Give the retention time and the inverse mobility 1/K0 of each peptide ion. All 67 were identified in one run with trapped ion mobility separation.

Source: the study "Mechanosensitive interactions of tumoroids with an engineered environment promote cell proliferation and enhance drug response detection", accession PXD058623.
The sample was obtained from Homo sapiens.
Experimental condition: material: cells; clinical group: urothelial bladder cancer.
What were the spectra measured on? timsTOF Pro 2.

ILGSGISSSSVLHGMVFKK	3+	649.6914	30.2	0.928
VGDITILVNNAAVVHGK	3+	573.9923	31.0	0.853
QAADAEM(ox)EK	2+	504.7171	4.5	0.786
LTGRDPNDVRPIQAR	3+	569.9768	10.3	0.828
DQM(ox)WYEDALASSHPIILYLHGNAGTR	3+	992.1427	37.8	1.151
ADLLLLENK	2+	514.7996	27.1	0.836
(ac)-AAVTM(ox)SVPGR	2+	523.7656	18.7	0.840
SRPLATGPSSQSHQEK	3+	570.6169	5.6	0.861
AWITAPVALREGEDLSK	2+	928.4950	31.9	1.212
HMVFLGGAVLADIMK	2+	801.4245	41.3	1.052
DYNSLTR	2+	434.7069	11.6	0.759
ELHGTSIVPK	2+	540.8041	12.6	0.850
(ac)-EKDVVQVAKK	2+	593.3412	26.5	0.917
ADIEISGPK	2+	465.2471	15.7	0.764
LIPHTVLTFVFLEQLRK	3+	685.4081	41.0	0.930
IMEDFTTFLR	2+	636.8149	38.2	0.911
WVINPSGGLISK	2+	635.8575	32.6	0.929
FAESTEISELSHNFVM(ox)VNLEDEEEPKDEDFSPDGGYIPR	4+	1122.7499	37.8	1.123
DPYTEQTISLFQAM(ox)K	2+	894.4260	34.1	1.086
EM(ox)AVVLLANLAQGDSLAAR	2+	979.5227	39.4	1.166
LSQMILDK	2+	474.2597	20.2	0.782
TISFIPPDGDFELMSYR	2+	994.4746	41.2	1.134
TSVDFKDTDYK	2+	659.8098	13.9	0.921
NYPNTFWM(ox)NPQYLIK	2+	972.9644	36.7	1.177
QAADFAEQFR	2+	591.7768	23.3	0.847
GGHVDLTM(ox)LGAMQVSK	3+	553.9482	26.0	0.829
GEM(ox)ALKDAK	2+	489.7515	5.3	0.800
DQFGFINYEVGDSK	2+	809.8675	34.4	1.020
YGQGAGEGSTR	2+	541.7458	5.5	0.813
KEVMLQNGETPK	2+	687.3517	10.0	0.951
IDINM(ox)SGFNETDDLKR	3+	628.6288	22.6	0.841
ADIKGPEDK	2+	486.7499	6.3	0.791
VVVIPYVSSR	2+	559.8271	30.2	0.861
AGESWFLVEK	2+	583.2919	32.7	0.855
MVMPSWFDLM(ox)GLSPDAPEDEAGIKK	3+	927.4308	40.6	1.004
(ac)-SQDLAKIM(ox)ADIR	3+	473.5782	16.0	0.772
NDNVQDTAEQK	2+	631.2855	6.3	0.888
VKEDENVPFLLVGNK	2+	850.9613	31.6	1.069
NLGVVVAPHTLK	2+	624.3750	20.8	0.950
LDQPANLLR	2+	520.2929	23.5	0.833
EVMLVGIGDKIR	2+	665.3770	28.8	0.984
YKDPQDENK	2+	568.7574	5.2	0.810
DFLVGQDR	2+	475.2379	21.1	0.782
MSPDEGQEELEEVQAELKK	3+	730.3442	32.4	0.943
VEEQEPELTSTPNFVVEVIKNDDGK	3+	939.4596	37.2	1.003
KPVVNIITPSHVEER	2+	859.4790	17.5	1.063
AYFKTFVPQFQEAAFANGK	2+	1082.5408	36.9	1.190
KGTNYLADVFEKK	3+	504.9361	25.1	0.782
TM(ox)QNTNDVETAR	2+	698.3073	6.9	0.916
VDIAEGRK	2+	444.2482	7.1	0.781
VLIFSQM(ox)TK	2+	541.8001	24.2	0.840
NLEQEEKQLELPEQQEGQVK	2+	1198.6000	24.5	1.229
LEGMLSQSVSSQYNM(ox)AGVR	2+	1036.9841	26.2	1.129
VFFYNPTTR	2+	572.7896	28.3	0.879
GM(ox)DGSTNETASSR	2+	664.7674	4.8	0.886
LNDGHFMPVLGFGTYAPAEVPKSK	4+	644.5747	33.9	0.920
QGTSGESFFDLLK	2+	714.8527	39.4	0.970
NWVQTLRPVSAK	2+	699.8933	23.5	0.972
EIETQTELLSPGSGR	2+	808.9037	23.4	1.018
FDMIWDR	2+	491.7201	33.2	0.800
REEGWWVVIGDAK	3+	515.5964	34.3	0.799
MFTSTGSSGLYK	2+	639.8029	19.9	0.902
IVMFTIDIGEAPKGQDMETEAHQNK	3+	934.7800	32.6	1.062
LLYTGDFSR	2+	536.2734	25.2	0.849
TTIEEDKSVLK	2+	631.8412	12.6	0.909
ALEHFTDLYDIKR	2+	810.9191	26.2	1.063
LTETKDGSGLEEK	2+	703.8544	7.9	0.976